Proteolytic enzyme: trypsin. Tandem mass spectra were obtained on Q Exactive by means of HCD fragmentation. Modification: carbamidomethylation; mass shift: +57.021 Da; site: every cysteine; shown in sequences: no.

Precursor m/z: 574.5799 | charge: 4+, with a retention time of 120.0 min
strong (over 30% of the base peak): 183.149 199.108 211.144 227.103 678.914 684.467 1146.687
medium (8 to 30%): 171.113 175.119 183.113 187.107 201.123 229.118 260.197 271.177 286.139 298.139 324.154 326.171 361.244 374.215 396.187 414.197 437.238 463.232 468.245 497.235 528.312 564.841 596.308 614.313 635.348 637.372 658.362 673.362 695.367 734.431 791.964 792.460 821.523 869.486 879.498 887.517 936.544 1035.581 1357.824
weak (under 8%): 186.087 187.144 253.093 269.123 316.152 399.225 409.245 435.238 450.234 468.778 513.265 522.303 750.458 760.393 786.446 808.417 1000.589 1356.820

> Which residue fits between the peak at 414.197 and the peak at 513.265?
The gap equals 99.068 and corresponds to valine (V), which has a residue mass of 99.068.

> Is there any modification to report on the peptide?
Modifications to report: none.

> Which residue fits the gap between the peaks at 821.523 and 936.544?
Gap: 115.021 | Match: aspartate (D) | Residue mass: 115.027

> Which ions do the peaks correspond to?
b3 186.087
y2 260.197
int(GLD) 286.139
int(DVT-H2O) 298.139
int(DVT) 316.152
int(PEP) 324.154
int(VPE) 326.171
y3 361.244
b5-H2O 396.187
b5 414.197
int(PEPI) 437.238
int(PLDH) 463.232
y8++ 468.778
b6 513.265
y14+++ 528.312
y10-H2O++ 564.841
b7-H2O 596.308
b7 614.313
int(PIPLDH) 673.362
y12++ 678.914
y6 684.467
b8-H2O 695.367
y13-H2O++ 734.431
y14++ 791.964
y14++ iso1 792.460
y7 821.523
y8 936.544
y10 1146.687
y12 1356.820
y12 iso1 1357.824

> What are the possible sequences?
GAGLDVTVPEPIPLDHPLLTLK, probability 0.99
Likely co-fragmented peptide: LGVEIPFFVK (2+), giving b2 171.113, b4 399.225, y5 637.372, y6 750.458, y7 879.498, y9 1035.581